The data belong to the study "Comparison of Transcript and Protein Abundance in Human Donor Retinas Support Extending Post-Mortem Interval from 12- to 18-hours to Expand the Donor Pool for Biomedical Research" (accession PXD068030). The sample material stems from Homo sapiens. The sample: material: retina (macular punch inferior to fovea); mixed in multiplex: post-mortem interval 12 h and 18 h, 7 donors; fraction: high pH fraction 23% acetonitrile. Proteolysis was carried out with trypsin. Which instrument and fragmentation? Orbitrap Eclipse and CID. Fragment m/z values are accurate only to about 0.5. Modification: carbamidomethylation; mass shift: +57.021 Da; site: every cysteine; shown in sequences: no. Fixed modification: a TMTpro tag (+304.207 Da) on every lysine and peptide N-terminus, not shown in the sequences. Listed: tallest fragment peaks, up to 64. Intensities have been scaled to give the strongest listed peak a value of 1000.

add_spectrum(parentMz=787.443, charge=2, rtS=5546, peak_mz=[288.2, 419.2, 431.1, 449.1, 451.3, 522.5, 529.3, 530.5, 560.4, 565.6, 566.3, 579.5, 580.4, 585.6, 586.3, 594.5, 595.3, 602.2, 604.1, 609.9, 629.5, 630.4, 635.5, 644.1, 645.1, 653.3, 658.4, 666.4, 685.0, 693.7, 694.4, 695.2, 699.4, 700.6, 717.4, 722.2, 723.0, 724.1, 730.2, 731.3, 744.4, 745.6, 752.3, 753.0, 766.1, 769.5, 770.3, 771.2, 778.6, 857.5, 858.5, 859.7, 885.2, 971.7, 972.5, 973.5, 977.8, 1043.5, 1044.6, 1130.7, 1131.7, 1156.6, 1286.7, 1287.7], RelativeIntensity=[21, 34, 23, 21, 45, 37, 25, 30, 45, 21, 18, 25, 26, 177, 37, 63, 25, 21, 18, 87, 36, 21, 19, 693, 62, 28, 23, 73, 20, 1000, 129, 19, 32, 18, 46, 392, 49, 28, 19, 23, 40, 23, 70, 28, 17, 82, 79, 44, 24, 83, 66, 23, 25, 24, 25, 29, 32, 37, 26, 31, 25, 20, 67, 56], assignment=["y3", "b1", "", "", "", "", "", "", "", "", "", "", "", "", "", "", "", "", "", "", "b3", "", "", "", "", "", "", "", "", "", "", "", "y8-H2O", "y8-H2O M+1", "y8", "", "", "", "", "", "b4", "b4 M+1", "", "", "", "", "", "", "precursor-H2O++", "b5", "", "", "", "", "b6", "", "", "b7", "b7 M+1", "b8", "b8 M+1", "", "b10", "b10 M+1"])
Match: NPLDIDASGVVGL (prob. 0.90)
Modifications: only the fixed ones
Elemental formula: C63[13C]7H117N15[15N]2O23
Calculated mass: 1572.8684 Da
Explained intensity: 14%
Cleavages seen: 8 of 12
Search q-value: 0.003
Protein's organism: Homo sapiens
Stretches of unproven order: P2-L3, G9-V10, V11-L13